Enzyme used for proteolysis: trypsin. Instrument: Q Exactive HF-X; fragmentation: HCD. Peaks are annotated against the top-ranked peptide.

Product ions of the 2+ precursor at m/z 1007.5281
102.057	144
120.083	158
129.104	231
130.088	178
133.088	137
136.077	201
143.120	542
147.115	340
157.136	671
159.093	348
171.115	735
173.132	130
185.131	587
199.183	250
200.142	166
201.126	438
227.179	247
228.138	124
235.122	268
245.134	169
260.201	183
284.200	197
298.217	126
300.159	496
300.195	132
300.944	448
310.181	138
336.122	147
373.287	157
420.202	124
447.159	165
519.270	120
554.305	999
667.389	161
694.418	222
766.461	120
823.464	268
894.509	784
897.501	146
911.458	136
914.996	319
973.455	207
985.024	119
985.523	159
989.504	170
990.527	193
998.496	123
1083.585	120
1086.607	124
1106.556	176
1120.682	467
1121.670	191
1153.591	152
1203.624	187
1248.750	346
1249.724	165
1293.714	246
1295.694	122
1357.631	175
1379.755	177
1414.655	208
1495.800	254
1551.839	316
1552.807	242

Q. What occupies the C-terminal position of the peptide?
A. Lysine, i.e. K.

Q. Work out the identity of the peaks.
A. y1 147.115 | y2 260.201 | y3 373.287 | y6 694.418 | y7 823.464 | y8 894.509 | y10 1120.682 | y11 1248.750 | y12 1379.755 | y14 1551.839 | b2 171.115 | b3 300.159 | y1-18 129.104 | y1-17 130.088 | a2 143.120 | LIA internal 298.217 | YGD internal 336.122 | imm. E 102.057 | imm. Y 136.077

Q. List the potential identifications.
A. GIEYGDMQLIAESYALLK (prob. 0.99)

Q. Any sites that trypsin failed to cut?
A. None present.

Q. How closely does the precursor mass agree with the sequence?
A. Error in ppm: +14.3 (calculated m/z 1007.5137).

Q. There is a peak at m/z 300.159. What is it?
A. Ion b3 is the peak at m/z 300.159: the first 3 residues (GIE), charge 1+.